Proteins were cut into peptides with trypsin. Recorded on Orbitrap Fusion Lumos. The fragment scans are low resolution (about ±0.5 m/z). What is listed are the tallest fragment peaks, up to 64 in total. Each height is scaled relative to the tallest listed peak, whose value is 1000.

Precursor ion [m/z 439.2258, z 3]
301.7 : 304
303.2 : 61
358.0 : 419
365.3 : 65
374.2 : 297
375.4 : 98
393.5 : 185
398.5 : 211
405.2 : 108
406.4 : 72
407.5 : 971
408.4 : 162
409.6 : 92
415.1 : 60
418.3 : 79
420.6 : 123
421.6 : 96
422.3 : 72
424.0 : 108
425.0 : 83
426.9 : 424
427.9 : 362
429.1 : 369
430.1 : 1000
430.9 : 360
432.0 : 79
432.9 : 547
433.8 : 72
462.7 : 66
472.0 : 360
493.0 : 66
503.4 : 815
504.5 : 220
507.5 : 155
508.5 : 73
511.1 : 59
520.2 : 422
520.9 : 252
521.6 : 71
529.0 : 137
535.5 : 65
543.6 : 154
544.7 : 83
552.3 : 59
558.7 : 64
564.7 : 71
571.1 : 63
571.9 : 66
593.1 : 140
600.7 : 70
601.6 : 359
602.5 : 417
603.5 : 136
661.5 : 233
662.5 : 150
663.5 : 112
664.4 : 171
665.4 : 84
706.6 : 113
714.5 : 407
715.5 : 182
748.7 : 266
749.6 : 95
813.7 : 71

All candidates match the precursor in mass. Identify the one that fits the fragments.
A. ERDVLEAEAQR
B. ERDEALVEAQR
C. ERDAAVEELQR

B = ERDEALVEAQR. Series b and y, matched ions: 9 for A, 14 for B and 6 for C.

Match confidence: 0.99
Fragment ions: 303.2 [y2] | 358.0 [b6^2] | 374.2 [y3] | 375.4 [y3+i] | 398.5 [b7-H2O^2] | 407.5 [b7^2] | 472.0 [b8^2] | 503.4 [y4] | 504.5 [y4+i] | 602.5 [y5] | 603.5 [y5+i] | 714.5 [b6] | 813.7 [b7]